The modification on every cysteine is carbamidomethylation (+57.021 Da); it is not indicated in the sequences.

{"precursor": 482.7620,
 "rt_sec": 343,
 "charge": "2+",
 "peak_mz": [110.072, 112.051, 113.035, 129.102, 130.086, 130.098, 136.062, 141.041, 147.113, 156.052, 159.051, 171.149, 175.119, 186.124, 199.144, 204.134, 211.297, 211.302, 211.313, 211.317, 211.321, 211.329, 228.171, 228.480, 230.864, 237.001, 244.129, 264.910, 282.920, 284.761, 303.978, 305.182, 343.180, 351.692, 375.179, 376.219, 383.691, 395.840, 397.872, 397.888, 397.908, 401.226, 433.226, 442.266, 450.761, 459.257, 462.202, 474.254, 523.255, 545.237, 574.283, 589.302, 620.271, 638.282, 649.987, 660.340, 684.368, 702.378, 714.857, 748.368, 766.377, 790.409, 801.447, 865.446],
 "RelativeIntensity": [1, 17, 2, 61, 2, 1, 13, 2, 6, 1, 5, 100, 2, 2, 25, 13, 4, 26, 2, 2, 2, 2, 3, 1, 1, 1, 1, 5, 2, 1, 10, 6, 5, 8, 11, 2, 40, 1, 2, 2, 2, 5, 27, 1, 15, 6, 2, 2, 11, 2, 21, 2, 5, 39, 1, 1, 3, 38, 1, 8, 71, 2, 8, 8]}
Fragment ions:
  147.113 y1 +K
  204.134 y2 +G
  305.182 y3 +T
  376.219 y4 +A
  523.255 y5 +M(ox)
  638.282 y6 +D
  766.377 y7 +K
  383.691 y7 2+
  865.446 y8 +V
  433.226 y8 2+
  199.144 b2 +VV
  442.266 b4 +KD
  589.302 b5 +M(ox)
  660.340 b6 +A
  129.102 y1-H2O
  130.086 y1-NH3
  186.124 y2-H2O
  459.257 y5-CH4SO
  574.283 y6-CH4SO
  620.271 y6-H2O
  702.378 y7-CH4SO
  748.368 y7-H2O
  351.692 y7-CH4SO 2+
  375.179 y7-NH3 2+
  801.447 y8-CH4SO
  401.226 y8-CH4SO 2+
  171.149 a2
  450.761 parent-CH4SO 2+
  228.171 int VK
  244.129 int KD
  462.202 int KDM(ox)A
Ranked matches: {"VVKDM(ox)ATGK": 0.99}
Mods: oxidation on M5
Precursor mass error: +3.7 ppm
Share of listed intensity explained: 81%
Backbone bonds with an ion: 8 of 8
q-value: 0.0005
Observed mass: 963.509 Da
Residues whose order the peaks leave open: none

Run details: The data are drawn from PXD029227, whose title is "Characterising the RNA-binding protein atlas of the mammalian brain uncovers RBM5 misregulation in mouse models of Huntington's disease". The sample under study is from Mus musculus. The sample: material: brain hemisphere dissociated cells; genotype: wild type (R6/2 littermate); treatment: UV cross-linked (254 nm); extract: oligo(dT) pull-down of RNA-bound peptides; method: Q Exactive HF, C18 nanoLC, DDA. The digest was prepared with trypsin. These are HCD spectra.